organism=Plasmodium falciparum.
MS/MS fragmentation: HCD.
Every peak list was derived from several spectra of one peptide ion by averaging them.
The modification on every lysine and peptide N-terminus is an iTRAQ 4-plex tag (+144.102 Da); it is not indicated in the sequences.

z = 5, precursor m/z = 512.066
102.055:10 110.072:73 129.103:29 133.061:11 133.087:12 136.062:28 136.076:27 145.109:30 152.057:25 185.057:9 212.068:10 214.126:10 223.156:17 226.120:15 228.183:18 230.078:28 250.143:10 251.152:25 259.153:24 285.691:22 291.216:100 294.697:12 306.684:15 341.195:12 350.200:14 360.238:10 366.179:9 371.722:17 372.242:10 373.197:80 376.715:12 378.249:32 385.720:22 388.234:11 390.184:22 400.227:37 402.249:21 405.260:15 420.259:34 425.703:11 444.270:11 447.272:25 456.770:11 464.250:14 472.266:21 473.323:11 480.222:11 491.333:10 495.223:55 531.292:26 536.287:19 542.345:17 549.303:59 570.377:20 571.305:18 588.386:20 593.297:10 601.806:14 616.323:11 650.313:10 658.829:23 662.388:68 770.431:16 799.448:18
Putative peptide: NNVDNNKDNVNDLHIEEK - very strong, 99%
Theoretical neutral mass: 2555.2941 Da; Residues whose order the peaks leave open: D4-D8, N11-D12
Fragment ions: 291.216 y1, 420.259 y2, 549.303 y3, 662.388 y4, 799.448 y5, 400.227 y5^2, 456.770 y6^2, 571.305 y8^2, 259.153 b1, 373.197 b2, 472.266 b3, 601.806 b8^2, 658.829 b9^2, 402.249 y2-18, 531.292 y3-18, 593.297 b8-17^2, 650.313 b9-17^2, 444.270 a3, 223.156 int. LH-28, 230.078 int. DN, 251.152 int. LH, 360.238 int. KD-28, 366.179 int. DLH, 388.234 int. KD, 480.222 int. NDLH, 616.323 int. DNNK, 102.055 immonium E, 110.072 immonium H, 145.109 tag ion